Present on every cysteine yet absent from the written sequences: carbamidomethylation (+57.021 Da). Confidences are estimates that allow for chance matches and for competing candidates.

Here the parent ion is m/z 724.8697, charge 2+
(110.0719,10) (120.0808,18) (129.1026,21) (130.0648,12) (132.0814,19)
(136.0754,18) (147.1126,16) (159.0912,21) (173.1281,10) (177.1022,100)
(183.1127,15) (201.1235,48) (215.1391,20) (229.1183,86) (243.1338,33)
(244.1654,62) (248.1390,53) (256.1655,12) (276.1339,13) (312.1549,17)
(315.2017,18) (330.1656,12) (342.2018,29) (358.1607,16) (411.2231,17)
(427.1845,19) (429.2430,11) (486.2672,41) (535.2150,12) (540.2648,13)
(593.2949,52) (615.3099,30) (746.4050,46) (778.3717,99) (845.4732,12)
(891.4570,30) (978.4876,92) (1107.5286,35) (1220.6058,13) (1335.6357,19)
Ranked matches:
- IDLESIYEGNAPK [confident, 99%]
Modified residues: none
Elemental formula: C64H101N15O23
Calculated monoisotopic mass: 1447.7195 Da
Mass error: +3.7 ppm
Measured neutral mass: 1447.725 Da
Residues the ladder does not order: none
Peak assignments:
(110.0719,10) [?] (120.0808,18) [?] (129.1026,21) [y1-H2O+] (130.0648,12) [?] (132.0814,19) [?]
(136.0754,18) [imm Y] (147.1126,16) [y1+] (159.0912,21) [?] (173.1281,10) [?] (177.1022,100) [?]
(183.1127,15) [?] (201.1235,48) [a2+] (215.1391,20) [internal LE-CO] (229.1183,86) [b2+] (243.1338,33) [internal LE]
(244.1654,62) [y2+] (248.1390,53) [?] (256.1655,12) [?] (276.1339,13) [?] (312.1549,17) [internal LES-H2O]
(315.2017,18) [y3+] (330.1656,12) [internal LES] (342.2018,29) [b3+] (358.1607,16) [internal DLE] (411.2231,17) [?]
(427.1845,19) [?] (429.2430,11) [y4+] (486.2672,41) [y5+] (535.2150,12) [?] (540.2648,13) [b5-H2O+]
(593.2949,52) [?] (615.3099,30) [y6+] (746.4050,46) [?] (778.3717,99) [y7+] (845.4732,12) [?]
(891.4570,30) [y8+] (978.4876,92) [y9+] (1107.5286,35) [y10+] (1220.6058,13) [y11+] (1335.6357,19) [y12+]

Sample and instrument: This one is from Verticillium dahliae JR2. The protein sample was treated with trypsin for digestion. The data come from Q Exactive HF. Fragment m/z values are singly charged equivalents where a charge could be assigned, and as recorded otherwise.